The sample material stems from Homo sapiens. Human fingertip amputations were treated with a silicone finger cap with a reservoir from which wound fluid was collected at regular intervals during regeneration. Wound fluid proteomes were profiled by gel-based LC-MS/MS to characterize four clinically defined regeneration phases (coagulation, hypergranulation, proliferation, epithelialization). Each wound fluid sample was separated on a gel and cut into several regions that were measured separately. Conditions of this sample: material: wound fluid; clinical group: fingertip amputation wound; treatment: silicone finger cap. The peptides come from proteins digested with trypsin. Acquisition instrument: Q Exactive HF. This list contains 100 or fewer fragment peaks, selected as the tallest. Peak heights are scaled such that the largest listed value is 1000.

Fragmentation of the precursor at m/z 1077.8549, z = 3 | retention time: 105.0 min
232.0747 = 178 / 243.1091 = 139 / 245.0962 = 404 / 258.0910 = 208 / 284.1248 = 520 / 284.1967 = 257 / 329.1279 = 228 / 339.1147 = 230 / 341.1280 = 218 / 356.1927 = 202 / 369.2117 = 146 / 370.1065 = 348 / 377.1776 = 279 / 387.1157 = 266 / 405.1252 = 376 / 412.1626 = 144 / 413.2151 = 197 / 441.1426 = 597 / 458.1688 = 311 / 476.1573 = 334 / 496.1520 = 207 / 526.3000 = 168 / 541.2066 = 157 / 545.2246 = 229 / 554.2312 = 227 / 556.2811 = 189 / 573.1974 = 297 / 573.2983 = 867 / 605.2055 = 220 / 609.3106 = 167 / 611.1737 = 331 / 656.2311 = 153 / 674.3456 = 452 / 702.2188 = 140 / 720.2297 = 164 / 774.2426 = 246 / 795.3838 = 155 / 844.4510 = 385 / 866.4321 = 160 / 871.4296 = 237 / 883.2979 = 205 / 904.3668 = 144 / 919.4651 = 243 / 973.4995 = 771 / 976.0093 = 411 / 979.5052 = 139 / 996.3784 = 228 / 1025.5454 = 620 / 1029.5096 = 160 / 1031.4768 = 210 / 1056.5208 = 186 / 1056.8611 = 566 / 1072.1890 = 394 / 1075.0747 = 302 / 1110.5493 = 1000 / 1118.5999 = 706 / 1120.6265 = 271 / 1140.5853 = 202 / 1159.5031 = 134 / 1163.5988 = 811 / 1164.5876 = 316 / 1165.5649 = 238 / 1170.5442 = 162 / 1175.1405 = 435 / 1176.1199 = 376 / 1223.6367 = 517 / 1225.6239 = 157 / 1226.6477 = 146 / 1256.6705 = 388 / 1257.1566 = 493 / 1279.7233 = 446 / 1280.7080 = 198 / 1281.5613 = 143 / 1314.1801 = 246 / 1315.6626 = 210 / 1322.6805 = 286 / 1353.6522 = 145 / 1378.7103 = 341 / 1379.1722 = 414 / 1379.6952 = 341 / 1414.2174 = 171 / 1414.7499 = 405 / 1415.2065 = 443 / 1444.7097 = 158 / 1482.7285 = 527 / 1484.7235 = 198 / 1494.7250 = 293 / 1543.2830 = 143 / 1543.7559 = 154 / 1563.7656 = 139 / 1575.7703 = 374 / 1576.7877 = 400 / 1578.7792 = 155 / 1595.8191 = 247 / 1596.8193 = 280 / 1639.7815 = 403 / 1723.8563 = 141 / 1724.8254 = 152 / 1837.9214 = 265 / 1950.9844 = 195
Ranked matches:
- M[+15.9949]PC[+57.0215]AEDYLSVVLNQLC[+57.0215]VLHEK[+42.0106]TPVSDR [high]
Modifications: oxidation on M1, carbamidomethylation on C3, carbamidomethylation on C16 and acetylation on K21 | Chemical formula: C138H223N37O46S3 | Monoisotopic mass: 3230.5410 Da | Source protein: Albumin (ALB, P02768) | Protein positions: 470-496 | Taxon: Homo sapiens | Order taken from the database: M1-P2, P23-V24, S25-R27
Annotation: 232.0747 internal-C[+57.0215]A | 243.1091 internal-NQ | 245.0962 b2 | 258.0910 internal-PC[+57.0215] | 329.1279 internal-PC[+57.0215]A | 341.1280 b3-64 | 356.1927 internal-LNQ | 369.2117 internal-K[+42.0106]TP | 377.1776 y3 | 387.1157 b3-18 | 405.1252 b3 | 412.1626 b4-64 | 458.1688 internal-PC[+57.0215]AE | 476.1573 b4 | 541.2066 b5-64 | 556.2811 y5-17 | 573.1974 internal-PC[+57.0215]AED | 573.2983 y5 | 605.2055 b5 | 656.2311 b6-64 | 674.3456 y6 | 702.2188 b6-18 | 720.2297 b6 | 844.4510 y7 | 883.2979 b7 | 919.4651 y15(2+) | 973.4995 y8 | 976.0093 y16(2+) | 996.3784 b8 | 1025.5454 y17(2+) | 1056.5208 precursor-64(3+) | 1056.8611 precursor-64(3+)+i | 1072.1890 precursor-17(3+) | 1075.0747 y18(2+) | 1110.5493 y9 | 1118.5999 y19(2+) | 1175.1405 y20(2+) | 1223.6367 y10 | 1256.6705 y21(2+) | 1281.5613 b11 | 1314.1801 y22(2+) | 1322.6805 y11 | 1378.7103 y23(2+) | 1414.2174 y24(2+) | 1482.7285 y12 | 1578.7792 y13-17 | 1595.8191 y13 | 1596.8193 y13+i | 1723.8563 y14 | 1837.9214 y15 | 1950.9844 y16